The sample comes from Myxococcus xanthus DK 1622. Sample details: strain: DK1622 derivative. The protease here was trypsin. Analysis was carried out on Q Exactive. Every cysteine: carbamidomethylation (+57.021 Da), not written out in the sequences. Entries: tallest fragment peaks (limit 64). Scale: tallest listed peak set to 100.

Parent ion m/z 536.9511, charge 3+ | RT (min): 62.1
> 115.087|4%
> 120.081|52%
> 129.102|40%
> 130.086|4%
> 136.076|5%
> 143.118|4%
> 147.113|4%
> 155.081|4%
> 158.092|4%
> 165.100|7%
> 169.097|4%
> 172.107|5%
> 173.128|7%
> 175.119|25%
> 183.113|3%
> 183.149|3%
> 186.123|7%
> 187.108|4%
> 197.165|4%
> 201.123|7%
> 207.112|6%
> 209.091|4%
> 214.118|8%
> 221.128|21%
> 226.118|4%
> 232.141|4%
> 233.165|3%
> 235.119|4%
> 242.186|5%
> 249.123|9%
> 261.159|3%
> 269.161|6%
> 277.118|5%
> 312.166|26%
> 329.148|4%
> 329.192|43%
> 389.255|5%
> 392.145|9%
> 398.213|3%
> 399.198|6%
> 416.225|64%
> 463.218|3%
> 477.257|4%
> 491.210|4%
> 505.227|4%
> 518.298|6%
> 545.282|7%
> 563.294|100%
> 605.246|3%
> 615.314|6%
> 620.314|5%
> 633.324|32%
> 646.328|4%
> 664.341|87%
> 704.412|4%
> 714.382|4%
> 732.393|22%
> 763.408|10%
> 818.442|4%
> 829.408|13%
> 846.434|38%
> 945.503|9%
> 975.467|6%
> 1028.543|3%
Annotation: 175.119 [y1 +R] | 232.141 [y2 +G] | 329.192 [y3 +P] | 165.100 [y3²⁺] | 416.225 [y4 +S] | 563.294 [y5 +F] | 664.341 [y6 +T] | 763.408 [y7 +V] | 242.186 [b2 +KL] | 389.255 [b3 +F] | 518.298 [b4 +E] | 633.324 [b5 +D] | 732.393 [b6 +V] | 846.434 [b7 +N] | 945.503 [b8 +V] | 158.092 [y1-NH3] | 312.166 [y3-NH3] | 398.213 [y4-H2O] | 399.198 [y4-NH3] | 545.282 [y5-H2O] | 646.328 [y6-H2O] | 186.123 [b3-H2O²⁺] | 615.314 [b5-H2O] | 714.382 [b6-H2O] | 829.408 [b7-NH3] | 1028.543 [b9-H2O] | 818.442 [a7] | 155.081 [int(PG)] | 173.128 [int(VT-CO)] | 183.113 [int(VT-H2O)] | 201.123 [int(VT)] | 214.118 [int(VN)] | 221.128 [int(TF-CO)] | 233.165 [int(LF-CO)] | 249.123 [int(TF)] | 261.159 [int(LF)] | 277.118 [int(FE)] | 329.148 [int(DVN)] | 392.145 [int(FED)] | 491.210 [int(FEDV)] | 505.227 [int(LFED)] | 120.081 [F immonium]
Plausible peptides:
1. KLFEDVNVTFSPGR, probability 0.99
Mods: none; Precursor mass error: +0.4 ppm; Backbone bonds with an ion: 12 of 13; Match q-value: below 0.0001; Taxon: Myxococcus xanthus; Observed mass: 1607.831 Da